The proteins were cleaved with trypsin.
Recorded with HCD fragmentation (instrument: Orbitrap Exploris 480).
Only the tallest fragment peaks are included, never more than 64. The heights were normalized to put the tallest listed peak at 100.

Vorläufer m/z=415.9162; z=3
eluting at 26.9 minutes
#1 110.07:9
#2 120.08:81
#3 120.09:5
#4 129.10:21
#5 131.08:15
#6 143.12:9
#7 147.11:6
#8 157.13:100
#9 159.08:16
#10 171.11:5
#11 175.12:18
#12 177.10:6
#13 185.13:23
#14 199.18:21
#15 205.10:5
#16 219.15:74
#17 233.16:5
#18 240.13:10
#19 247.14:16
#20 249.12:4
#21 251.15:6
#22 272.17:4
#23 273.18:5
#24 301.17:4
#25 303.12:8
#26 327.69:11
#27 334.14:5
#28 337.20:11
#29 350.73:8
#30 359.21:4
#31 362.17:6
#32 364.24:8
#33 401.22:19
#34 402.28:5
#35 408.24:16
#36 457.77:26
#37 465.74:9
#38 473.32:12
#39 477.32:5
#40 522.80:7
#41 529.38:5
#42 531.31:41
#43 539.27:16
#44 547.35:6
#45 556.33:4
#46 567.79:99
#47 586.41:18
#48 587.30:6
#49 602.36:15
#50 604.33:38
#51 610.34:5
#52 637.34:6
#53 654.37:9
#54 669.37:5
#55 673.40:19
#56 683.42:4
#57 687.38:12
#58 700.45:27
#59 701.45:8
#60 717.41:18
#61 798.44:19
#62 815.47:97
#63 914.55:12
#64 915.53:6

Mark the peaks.
147.11 -> y(1) | 529.38 -> y(4) | 586.41 -> y(5) | 700.45 -> y(6) | 350.73 -> y(6)^2 | 815.47 -> y(7) | 408.24 -> y(7)^2 | 914.55 -> y(8) | 457.77 -> y(8)^2 | 531.31 -> y(9)^2 | 185.13 -> b(2) | 129.10 -> y(1)-H2O | 683.42 -> y(6)-NH3 | 798.44 -> y(7)-NH3 | 522.80 -> y(9)-NH3^2 | 157.13 -> a(2) | 143.12 -> internal-GL-CO | 171.11 -> internal-GL | 219.15 -> internal-FV-CO | 247.14 -> internal-FV | 362.17 -> internal-FVD | 120.08 -> imm. F

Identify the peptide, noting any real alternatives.
AIFVDNGLLRK 0.99